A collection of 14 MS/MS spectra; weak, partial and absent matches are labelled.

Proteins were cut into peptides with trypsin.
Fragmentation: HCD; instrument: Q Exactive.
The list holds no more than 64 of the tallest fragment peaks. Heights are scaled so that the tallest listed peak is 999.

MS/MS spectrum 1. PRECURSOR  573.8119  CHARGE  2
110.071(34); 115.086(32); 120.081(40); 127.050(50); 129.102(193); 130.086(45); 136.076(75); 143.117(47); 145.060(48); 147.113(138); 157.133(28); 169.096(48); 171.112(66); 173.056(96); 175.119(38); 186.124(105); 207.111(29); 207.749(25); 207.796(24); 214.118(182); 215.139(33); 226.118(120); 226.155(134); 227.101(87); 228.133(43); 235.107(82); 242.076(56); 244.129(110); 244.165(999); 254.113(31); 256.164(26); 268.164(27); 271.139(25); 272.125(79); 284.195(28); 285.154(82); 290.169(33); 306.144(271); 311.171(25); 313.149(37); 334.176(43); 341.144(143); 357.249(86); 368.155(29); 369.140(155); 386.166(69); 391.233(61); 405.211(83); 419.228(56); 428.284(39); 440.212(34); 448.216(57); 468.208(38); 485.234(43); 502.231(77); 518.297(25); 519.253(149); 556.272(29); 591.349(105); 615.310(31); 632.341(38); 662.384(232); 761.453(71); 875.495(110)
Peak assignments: y1 = 147.113, y2 = 244.165, y3 = 357.249, y4 = 428.284, y5 = 591.349, y6 = 662.384, y7 = 761.453, y8 = 875.495, b2 = 173.056, b3 = 272.125, b4 = 386.166, b5 = 485.234, b6 = 556.272, y1-H2O = 129.102, y1-NH3 = 130.086, y2-H2O = 226.155, b3-H2O = 254.113, b4-H2O = 368.155, b4-NH3 = 369.140, b5-NH3 = 468.208, a2 = 145.060, a3 = 244.129, int. VA-CO = 143.117, int. VA = 171.112, int. VN-CO = 186.124, int. AY-CO = 207.111, int. VN = 214.118, int. AY = 235.107, int. GVN = 271.139, int. NVA = 285.154, int. AYA = 306.144, int. VAY = 334.176, int. VAYA = 405.211, int. AYAI = 419.228, int. NVAY = 448.216, imm(Y) = 136.076
Peptide: N[+0.9840]GVNVAYAIPK (prob. 0.98)
Modified residues: deamidation on N1 | Explained intensity: 75%

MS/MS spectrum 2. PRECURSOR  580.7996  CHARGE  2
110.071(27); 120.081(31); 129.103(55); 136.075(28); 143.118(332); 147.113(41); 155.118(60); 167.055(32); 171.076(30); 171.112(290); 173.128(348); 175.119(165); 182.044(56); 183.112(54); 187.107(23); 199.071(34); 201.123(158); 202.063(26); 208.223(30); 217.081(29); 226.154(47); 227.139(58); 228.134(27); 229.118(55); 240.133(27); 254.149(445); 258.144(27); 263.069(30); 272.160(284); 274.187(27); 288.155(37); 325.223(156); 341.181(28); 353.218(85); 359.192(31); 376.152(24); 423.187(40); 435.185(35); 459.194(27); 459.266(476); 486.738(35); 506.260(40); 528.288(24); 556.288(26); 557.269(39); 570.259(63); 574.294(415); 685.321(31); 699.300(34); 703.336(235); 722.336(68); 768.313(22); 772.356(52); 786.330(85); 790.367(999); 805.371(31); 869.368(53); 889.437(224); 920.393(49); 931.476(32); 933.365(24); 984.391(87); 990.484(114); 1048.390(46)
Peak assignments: y1 = 175.119, y2 = 274.187, y4 = 459.266, y5 = 574.294, y6 = 703.336, y7 = 790.367, y8 = 889.437, y9 = 990.484, b2 = 171.112, b3 = 272.160, y5-NH3 = 557.269, y6-H2O = 685.321, y7-H2O = 772.356, y9-H2O²⁺ = 486.738, b3-H2O = 254.149, b4-H2O = 353.218, a2 = 143.118, int. TV-CO = 173.128, int. TV-H2O = 183.112, int. VS = 187.107, int. SE-H2O = 199.071, int. TV = 201.123, int. SE = 217.081, int. QV = 228.134, int. TVS = 288.155
Peptide: GLTVSEN[+0.9840]GQVR (prob. 0.99)
Modified residues: deamidation on N7 | Explained intensity: 75%

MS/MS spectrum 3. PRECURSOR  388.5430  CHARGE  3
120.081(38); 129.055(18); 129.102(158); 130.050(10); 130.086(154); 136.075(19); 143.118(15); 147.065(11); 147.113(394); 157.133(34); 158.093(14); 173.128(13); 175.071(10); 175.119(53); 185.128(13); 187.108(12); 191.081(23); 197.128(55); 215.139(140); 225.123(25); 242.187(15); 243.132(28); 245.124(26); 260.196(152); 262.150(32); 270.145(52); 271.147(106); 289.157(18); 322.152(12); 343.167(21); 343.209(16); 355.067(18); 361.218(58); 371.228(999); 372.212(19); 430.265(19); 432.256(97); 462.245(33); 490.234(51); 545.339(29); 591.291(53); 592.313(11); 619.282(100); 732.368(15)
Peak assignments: y1 = 175.119, y2 = 262.150, y3 = 361.218, y4 = 432.256, y5 = 545.339, b4 = 490.234, b5 = 619.282, b6 = 732.368, y1-NH3 = 158.093, y2-NH3 = 245.124, y3-H2O = 343.209, a4 = 462.245, a5 = 591.291, imm(F) = 120.081
Peptide: REGFELAVSR (prob. 0.99)
Modified residues: none | Explained intensity: 19%

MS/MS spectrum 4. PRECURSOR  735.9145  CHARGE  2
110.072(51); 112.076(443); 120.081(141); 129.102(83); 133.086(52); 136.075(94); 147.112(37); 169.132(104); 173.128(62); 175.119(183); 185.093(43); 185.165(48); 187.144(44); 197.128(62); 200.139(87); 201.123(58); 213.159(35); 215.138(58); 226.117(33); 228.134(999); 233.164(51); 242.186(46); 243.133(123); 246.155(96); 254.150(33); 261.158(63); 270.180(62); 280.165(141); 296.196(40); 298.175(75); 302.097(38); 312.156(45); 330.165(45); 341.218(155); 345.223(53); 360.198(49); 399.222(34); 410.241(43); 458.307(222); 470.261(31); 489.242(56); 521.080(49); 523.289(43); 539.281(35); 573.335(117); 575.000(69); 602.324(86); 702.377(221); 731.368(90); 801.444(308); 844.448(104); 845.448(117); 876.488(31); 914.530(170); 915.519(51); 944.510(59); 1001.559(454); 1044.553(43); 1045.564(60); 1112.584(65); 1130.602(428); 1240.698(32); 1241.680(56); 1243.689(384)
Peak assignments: y1 = 175.119, y2 = 246.155, y3 = 345.223, y4 = 458.307, y5 = 573.335, y6 = 702.377, y7 = 801.444, y8 = 914.530, y9 = 1001.559, y10 = 1130.602, y11 = 1243.689, b2 = 228.134, b3 = 341.218, b4 = 470.261, y10-H2O = 1112.584, b5-H2O = 539.281, a2 = 200.139, int. SL-CO = 173.128, int. LV-CO = 185.165, int. SL = 201.123, int. LV = 213.159, int. LE-CO = 215.138, int. K[+27.9949]L-CO = 242.186, int. LE = 243.133, int. K[+27.9949]L = 270.180, int. LES-H2O = 312.156, int. LES = 330.165, int. K[+27.9949]LE = 399.222
Peptide: AK[+27.9949]LESLVEDLVAR (prob. 0.80) / [+27.9949]-AKLESLVEDLVAR (prob. 0.10)
The peaks do not settle the modification site.

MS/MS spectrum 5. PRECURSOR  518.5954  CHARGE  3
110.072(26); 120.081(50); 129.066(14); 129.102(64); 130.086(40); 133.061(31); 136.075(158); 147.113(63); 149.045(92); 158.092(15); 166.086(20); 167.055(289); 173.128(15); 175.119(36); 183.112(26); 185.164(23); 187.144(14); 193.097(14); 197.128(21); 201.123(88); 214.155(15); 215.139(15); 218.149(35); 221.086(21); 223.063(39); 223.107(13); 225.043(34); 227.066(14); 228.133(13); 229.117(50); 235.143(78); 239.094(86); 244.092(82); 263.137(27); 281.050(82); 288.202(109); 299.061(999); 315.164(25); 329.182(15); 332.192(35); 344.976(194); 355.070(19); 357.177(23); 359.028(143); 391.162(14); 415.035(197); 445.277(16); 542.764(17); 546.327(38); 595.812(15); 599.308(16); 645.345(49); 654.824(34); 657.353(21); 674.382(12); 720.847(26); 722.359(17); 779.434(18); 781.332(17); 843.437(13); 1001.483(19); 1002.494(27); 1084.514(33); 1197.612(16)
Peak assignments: y1 = 147.113, y2 = 218.149, y3 = 332.192, y4 = 445.277, y5 = 546.327, y6 = 674.382, y10 = 1084.514, y10²⁺ = 542.764, y11 = 1197.612, y11²⁺ = 599.308, y13²⁺ = 720.847, b2 = 229.117, b3 = 357.177, b7 = 781.332, y1-H2O = 129.102, y1-NH3 = 130.086, y3-NH3 = 315.164, y6-NH3 = 657.353, y12-NH3²⁺ = 654.824, a2 = 201.123, a3 = 329.182
Peptide: IDQLSSDVQTLNAK, carrying a sodium ion in place of a proton (+21.982 Da) at an undetermined site (prob. 0.90)

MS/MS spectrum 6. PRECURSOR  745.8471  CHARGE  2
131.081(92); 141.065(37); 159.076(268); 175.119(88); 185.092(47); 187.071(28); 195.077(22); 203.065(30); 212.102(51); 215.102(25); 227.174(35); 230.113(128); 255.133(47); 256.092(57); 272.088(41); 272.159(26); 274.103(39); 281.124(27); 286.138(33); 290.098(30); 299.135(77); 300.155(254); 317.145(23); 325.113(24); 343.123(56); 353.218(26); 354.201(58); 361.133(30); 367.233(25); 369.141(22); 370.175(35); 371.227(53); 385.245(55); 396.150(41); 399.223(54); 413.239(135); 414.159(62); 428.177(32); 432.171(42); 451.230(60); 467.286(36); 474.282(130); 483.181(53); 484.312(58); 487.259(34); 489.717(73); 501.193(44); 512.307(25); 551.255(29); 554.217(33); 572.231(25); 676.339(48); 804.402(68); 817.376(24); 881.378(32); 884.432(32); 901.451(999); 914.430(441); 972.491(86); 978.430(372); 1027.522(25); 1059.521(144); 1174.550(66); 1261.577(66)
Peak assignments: y1 = 175.119, y3 = 474.282, y5 = 676.339, y7 = 804.402, y8 = 901.451, y8²⁺ = 451.230, y9 = 972.491, y10 = 1059.521, y11 = 1174.550, y12 = 1261.577, b2 = 159.076, b3 = 230.113, b4 = 317.145, b5 = 432.171, y8-NH3 = 884.432, b2-H2O = 141.065, b3-H2O = 212.102, b4-H2O = 299.135, b5-H2O = 414.159, b6-H2O = 501.193, b7-H2O = 572.231, a2 = 131.081, int. SD = 203.065, int. ASD-H2O = 256.092, int. SDS-H2O = 272.088, int. ASD = 274.103, int. SDS = 290.098, int. ASDS = 361.133, int. PGASD = 428.177
Peptide: SAASDSAPGASDWIR (prob. 0.99)
Modified residues: none | Explained intensity: 55% | Specificity: one end was not made by the enzyme

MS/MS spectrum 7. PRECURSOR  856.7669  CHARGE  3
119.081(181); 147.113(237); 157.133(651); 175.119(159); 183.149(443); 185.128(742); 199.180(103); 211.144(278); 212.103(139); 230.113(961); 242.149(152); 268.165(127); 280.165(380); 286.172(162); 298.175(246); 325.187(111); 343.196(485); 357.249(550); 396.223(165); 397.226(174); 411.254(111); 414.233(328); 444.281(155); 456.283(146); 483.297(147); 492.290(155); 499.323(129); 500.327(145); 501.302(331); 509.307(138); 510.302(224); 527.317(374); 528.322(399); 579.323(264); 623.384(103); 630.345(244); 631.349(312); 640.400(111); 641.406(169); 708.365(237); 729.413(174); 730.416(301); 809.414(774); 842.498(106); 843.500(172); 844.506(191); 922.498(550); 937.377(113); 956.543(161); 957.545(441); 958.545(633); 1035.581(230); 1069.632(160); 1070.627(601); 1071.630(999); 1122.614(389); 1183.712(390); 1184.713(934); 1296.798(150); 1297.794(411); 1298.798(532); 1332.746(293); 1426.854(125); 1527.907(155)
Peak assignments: y1 = 175.119, y4 = 492.290, y5 = 579.323, y6 = 708.365, y7 = 809.414, y8 = 922.498, y9 = 1035.581, y10 = 1122.614, y12 = 1332.746
Peptide: W[+31.9898]TSQSSLDLGEPLSLITESVFAR (prob. 0.35)

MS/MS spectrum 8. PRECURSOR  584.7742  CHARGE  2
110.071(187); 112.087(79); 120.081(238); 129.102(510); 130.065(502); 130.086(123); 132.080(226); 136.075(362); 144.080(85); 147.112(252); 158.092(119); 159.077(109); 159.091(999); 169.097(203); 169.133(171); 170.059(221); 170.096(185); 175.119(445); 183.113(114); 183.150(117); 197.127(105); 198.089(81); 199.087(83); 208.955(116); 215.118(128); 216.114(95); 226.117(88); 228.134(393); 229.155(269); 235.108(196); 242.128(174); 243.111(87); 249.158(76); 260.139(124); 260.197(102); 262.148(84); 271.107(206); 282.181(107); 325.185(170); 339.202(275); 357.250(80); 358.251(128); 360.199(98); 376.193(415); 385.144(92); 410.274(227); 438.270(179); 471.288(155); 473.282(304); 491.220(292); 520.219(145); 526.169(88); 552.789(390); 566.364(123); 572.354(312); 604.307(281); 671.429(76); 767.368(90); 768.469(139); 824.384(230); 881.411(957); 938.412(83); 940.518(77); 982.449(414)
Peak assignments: y1 = 175.119, y2 = 262.148, y3 = 376.193, y4 = 491.220, y5 = 604.307, y6 = 767.368, y7 = 824.384, y8 = 881.411, y9 = 982.449, y1-NH3 = 158.092, a2 = 260.139, imm(R-NH3) = 112.087, imm(Y) = 136.075, imm(W) = 159.091
Peptide: WTGGYLDNSR (prob. 0.99)
Modified residues: none | Explained intensity: 36% | Specificity: one end was not made by the enzyme

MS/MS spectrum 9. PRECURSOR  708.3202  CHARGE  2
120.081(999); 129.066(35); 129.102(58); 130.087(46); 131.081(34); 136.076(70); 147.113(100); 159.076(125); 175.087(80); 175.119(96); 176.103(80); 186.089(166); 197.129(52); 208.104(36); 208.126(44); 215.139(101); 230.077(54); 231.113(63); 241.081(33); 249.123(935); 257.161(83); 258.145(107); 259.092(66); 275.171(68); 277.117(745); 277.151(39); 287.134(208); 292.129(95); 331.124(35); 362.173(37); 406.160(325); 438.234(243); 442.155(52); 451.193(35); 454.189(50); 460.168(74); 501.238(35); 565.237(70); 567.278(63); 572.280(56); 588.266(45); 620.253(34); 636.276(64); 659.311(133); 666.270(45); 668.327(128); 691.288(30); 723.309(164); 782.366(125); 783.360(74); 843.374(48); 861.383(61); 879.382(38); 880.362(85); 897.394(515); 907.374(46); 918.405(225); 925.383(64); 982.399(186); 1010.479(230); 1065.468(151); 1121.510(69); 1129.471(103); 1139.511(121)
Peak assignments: y1 = 147.113, y2 = 275.171, y3 = 438.234, y4 = 567.278, y5 = 668.327, y6 = 782.366, y7 = 897.394, y8 = 1010.479, y9 = 1139.511, b2 = 277.117, b3 = 406.160, y1-H2O = 129.102, y1-NH3 = 130.087, y2-H2O = 257.161, y2-NH3 = 258.145, y7-H2O = 879.382, y7-NH3 = 880.362, y9-H2O = 1121.510, b4-H2O = 501.238, a2 = 249.123, int. N[+0.9840]N = 230.077, int. EE-H2O = 241.081, int. EE = 259.092, int. YQ = 292.129, int. N[+0.9840]NT = 331.124, int. N[+0.9840]NTE = 460.168, imm(F) = 120.081, imm(Y) = 136.076
Peptide: FEELN[+0.9840]NTEYQK (prob. 0.80) / FEELNN[+0.9840]TEYQK (prob. 0.20)
The peaks do not settle the modification site.

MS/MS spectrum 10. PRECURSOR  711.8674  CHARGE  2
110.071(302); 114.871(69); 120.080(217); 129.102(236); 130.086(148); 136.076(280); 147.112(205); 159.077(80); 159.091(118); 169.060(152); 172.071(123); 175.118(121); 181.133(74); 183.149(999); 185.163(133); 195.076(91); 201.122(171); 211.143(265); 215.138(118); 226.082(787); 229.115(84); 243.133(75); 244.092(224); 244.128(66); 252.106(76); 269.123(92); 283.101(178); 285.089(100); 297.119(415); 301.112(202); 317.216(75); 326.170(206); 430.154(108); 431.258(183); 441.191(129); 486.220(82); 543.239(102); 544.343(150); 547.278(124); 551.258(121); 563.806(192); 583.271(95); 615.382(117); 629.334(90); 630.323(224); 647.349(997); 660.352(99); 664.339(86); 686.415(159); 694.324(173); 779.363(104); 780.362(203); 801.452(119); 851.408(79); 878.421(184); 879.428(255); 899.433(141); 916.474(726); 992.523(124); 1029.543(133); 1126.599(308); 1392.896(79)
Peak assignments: y1 = 147.112, y3 = 317.216, y4 = 431.258, y5 = 544.343, y6 = 615.382, y7 = 686.415, y8 = 801.452, y9 = 916.474, y10 = 1029.543, y11 = 1126.599, y11²⁺ = 563.806, b2 = 169.060, b3 = 226.082, b4 = 297.119, y1-H2O = 129.102, y1-NH3 = 130.086, y9-NH3 = 899.433, a4 = 269.123, int. PID = 326.170, int. PIDDAA = 583.271
Peptide: AN[-17.0265]GAPIDDAAINGIK (prob. 0.75)

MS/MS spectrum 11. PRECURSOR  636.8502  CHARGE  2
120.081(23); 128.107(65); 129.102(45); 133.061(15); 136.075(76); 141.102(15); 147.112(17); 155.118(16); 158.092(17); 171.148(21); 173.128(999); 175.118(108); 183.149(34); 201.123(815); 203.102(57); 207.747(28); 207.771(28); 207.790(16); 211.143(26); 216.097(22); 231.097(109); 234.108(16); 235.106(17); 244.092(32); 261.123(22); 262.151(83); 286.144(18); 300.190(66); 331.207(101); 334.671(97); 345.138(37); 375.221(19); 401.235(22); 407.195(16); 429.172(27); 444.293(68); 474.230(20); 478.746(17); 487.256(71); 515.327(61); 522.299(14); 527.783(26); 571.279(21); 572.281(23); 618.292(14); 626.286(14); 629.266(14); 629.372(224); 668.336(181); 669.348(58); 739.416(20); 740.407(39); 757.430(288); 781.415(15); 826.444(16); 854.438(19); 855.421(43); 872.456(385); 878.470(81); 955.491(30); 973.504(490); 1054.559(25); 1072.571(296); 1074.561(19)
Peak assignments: y1 = 175.118, y3 = 331.207, y4 = 444.293, y5 = 515.327, y6 = 629.372, y7 = 757.430, y8 = 872.456, y9 = 973.504, y9²⁺ = 487.256, y10 = 1072.571, b2 = 201.123, b3 = 300.190, b4 = 401.235, y1-NH3 = 158.092, y7-NH3 = 740.407, y8-NH3 = 855.421, y9-H2O = 955.491, y9-NH3²⁺ = 478.746, y10-H2O = 1054.559, y10-H2O²⁺ = 527.783, a2 = 173.128, int. N[+0.9840]Q-CO = 216.097, int. N[+0.9840]Q = 244.092, int. TN[+0.9840]Q = 345.138, int. N[+0.9840]QNA = 429.172
Peptide: TVVTN[+0.9840]QNALGVR (prob. 0.99)
Modified residues: deamidation on N5 | Explained intensity: 75%

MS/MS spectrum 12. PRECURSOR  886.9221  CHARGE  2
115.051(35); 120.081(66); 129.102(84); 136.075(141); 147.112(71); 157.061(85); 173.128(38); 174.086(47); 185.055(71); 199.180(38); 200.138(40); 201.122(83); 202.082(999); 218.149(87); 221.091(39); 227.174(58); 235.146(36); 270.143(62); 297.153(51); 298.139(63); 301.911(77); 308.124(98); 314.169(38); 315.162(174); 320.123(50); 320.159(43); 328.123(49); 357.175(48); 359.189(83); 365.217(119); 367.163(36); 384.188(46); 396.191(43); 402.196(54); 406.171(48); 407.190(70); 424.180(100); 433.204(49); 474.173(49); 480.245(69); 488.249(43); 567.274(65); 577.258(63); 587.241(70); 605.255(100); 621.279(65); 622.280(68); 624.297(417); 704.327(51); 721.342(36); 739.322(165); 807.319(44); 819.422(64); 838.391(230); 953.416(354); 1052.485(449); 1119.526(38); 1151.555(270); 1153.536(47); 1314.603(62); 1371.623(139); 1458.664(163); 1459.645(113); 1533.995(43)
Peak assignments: y1 = 147.112, y2 = 218.149, y3 = 365.217, y4 = 480.245, y5 = 567.274, y6 = 624.297, y7 = 739.322, y8 = 838.391, y9 = 953.416, y10 = 1052.485, y11 = 1151.555, y12 = 1314.603, y13 = 1371.623, y14 = 1458.664, b2 = 202.082, b3 = 315.162, b4 = 402.196, b6 = 622.280, b7 = 721.342, y1-H2O = 129.102, y2-H2O = 200.138, y2-NH3 = 201.122, b2-NH3 = 185.055, b3-H2O = 297.153, b3-NH3 = 298.139, b4-H2O = 384.188, b6-NH3 = 605.255, b7-NH3 = 704.327, a2 = 174.086, int. GY = 221.091, int. SGY = 308.124, int. VVD = 314.169, int. GYV = 320.159, int. SGYV = 407.190, imm(F) = 120.081, imm(Y) = 136.075
Peptide: SNLSGYVVDVN[+0.9840]GSDFAK (prob. 0.99)
Modified residues: deamidation on N11 | Explained intensity: 76%

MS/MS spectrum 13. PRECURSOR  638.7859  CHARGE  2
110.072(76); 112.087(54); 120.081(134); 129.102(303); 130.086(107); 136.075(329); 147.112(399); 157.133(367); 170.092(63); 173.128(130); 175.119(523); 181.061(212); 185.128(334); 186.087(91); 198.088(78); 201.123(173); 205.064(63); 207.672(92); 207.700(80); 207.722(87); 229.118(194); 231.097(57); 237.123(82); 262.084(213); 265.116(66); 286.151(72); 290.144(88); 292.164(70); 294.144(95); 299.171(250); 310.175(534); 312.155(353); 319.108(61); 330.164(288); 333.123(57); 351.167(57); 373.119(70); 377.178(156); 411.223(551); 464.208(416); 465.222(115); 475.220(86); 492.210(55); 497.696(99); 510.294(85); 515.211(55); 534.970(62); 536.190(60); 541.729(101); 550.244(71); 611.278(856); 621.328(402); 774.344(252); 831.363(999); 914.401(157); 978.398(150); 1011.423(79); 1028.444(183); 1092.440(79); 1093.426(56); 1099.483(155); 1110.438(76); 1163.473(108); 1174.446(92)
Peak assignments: y1 = 175.119, y2 = 290.144, y3 = 377.178, y4 = 464.208, y5 = 611.278, y6 = 774.344, y7 = 831.363, y8 = 978.398, y9 = 1092.440, y10 = 1163.473, b2 = 185.128, b3 = 299.171, y8-CH4SO = 914.401, y9-CH4SO = 1028.444, y10-CH4SO = 1099.483, a2 = 157.133, int. AN = 186.087, int. M[+15.9949]G = 205.064, int. NM[+15.9949] = 262.084, int. NM[+15.9949]G = 319.108, int. ANM[+15.9949] = 333.123, imm(R-NH3) = 112.087, imm(F) = 120.081, imm(Y) = 136.075
Peptide: IANM[+15.9949]GYFSSDR (prob. 0.99)
Modified residues: oxidation on M4 | Explained intensity: 51% | Specificity: one end was not made by the enzyme

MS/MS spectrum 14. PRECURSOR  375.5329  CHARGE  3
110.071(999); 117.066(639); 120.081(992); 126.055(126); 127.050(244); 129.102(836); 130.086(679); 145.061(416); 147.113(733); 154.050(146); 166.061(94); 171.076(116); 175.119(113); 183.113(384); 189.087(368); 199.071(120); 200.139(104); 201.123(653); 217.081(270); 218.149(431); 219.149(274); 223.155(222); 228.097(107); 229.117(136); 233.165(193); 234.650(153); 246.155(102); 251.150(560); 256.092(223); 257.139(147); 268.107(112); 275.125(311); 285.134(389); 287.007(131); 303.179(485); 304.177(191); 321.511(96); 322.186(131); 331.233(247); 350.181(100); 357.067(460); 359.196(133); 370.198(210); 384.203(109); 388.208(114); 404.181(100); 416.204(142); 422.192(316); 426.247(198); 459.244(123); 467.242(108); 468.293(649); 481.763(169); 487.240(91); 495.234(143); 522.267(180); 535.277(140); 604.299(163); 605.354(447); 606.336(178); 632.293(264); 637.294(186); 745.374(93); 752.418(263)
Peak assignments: y1 = 147.113, y2 = 218.149, y3 = 331.233, y4 = 468.293, y4²⁺ = 234.650, y5 = 605.354, y5²⁺ = 303.179, y6 = 752.418, y7²⁺ = 426.247, b2 = 145.061, y1-H2O = 129.102, y1-NH3 = 130.086, y2-H2O = 200.139, y2-NH3 = 201.123, y8-H2O²⁺ = 481.763, b2-H2O = 127.050, b3-H2O = 256.092, a2 = 117.066, int. SE-CO = 189.087, int. SE-H2O = 199.071, int. SE = 217.081, int. HL-CO = 223.155, int. EV = 229.117, int. HL = 251.150, int. FH-CO = 257.139, int. HH = 275.125, int. FH = 285.134, int. HLA = 322.186, int. VFH = 384.203, int. HHL = 388.208, int. FHH = 422.192, int. HHLA = 459.244, int. FHHL = 535.277, imm(H) = 110.071, imm(F) = 120.081
Peptide: GSEVFHHLAK (prob. 0.99)
Modified residues: none | Explained intensity: 73% | Specificity: one end was not made by the enzyme